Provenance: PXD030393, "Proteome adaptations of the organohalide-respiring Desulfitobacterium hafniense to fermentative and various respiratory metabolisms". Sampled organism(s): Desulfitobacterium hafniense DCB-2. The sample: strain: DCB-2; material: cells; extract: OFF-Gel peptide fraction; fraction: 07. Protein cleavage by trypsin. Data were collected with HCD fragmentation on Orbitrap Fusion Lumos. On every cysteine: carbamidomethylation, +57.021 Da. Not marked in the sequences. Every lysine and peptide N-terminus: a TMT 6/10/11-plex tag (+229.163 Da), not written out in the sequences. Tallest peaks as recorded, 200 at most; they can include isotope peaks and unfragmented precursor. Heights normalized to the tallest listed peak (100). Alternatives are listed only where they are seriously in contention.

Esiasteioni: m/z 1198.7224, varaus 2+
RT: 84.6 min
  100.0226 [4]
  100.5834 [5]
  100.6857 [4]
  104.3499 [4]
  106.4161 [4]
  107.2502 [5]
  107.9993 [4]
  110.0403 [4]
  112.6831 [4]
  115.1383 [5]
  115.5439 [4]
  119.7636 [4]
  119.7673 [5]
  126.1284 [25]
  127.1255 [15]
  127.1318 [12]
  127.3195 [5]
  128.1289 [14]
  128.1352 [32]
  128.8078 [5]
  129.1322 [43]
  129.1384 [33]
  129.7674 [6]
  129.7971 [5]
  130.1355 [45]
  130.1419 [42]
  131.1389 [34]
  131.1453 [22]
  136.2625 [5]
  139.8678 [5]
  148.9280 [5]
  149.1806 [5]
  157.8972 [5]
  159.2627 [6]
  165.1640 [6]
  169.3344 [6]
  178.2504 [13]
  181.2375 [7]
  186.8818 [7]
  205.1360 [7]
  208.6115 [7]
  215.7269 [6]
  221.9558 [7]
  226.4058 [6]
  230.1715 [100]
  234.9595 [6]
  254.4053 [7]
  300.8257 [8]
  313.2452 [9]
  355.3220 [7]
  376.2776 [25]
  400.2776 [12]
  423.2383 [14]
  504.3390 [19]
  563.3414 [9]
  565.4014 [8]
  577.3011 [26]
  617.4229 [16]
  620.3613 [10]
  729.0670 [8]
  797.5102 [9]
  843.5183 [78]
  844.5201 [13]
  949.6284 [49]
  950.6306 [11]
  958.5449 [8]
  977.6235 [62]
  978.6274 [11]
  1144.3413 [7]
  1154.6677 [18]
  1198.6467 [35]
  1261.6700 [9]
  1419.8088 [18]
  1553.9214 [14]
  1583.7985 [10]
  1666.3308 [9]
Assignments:
  376.2776 y(1) +K
  504.3390 y(2) +Q
  617.4229 y(3) +I
  843.5183 y(5) +PE
  958.5449 y(6) +D
  1154.6677 y(8) +PV
  1419.8088 y(11) +PPA
  400.2776 b(2) +GL
  563.3414 b(3) +Y
  620.3613 b(4) +G
  977.6235 b(5) +K
  1553.9214 b(11)
  949.6284 a(5)
  577.3011 int. PPAPVD
  230.1715 whole tag
  126.1284 reporter
  127.1255 reporter
  127.1318 reporter
  128.1289 reporter
  128.1352 reporter
  129.1322 reporter
  129.1384 reporter
  130.1355 reporter
  130.1419 reporter
  131.1389 reporter
  131.1453 reporter
  844.5201 y(5) isotope
  950.6306 a(5) isotope
  978.6274 b(5) isotope
ID: GLYGKPPAPVDPEIQK
Chance of being right: 99%
Modified residues: only the fixed ones | Chemical formula: C103[13C]12H185N22[15N]3O29 | Explained intensity: 72% | Backbone bonds with an ion: 10 of 15 | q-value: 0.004 | Order not fixed by the main ion series: G1-L2, P6-A8, P9-V10, P12-E13